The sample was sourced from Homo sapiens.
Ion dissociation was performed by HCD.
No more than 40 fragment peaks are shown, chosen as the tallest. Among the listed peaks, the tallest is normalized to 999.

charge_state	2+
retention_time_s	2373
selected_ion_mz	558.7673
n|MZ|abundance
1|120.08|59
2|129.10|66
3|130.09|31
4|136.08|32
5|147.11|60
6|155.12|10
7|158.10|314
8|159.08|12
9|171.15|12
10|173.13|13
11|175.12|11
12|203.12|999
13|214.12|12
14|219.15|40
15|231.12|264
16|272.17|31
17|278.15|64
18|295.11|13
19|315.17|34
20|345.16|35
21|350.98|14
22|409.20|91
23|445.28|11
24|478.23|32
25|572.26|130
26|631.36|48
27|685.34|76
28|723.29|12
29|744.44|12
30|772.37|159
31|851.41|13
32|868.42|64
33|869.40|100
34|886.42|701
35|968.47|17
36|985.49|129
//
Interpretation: MVNSLYMMK
Match confidence: 99%
Formula: C48H81N11O13S3
Monoisotopic mass: 1115.5177 Da
Backbone bonds with an ion: 8 of 8
Protein match: Conserved oligomeric Golgi complex subunit 6 (COG6, Q9Y2V7)
Residues: 501-509
Taxon: Homo sapiens
Observed mass: 1115.520 Da
Order taken from the database: none
Fragment matches: 129.10: y1-H2O, 130.09: y1-NH3, 136.08: Y immonium, 147.11: y1, 203.12: a2, 214.12: VN internal, 231.12: b2, 278.15: y2, 295.11: YM internal, 315.17: NSL internal, 345.16: b3, 409.20: y3, 478.23: NSLY internal, 572.26: y4, 685.34: y5, 772.37: y6, 868.42: y7-H2O, 886.42: y7, 968.47: y8-NH3, 985.49: y8